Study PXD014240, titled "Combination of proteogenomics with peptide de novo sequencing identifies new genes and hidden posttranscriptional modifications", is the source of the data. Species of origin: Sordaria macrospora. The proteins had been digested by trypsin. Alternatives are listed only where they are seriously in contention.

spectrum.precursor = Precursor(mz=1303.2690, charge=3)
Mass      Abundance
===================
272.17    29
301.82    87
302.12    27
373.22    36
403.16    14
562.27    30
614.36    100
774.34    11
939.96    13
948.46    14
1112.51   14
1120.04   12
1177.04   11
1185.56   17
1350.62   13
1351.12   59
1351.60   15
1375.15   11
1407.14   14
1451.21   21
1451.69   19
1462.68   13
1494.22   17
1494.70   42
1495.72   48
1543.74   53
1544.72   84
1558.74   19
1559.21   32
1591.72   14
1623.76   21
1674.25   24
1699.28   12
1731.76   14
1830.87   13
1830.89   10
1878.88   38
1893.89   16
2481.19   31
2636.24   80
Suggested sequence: no reliable match
Observed mass: 3906.785 Da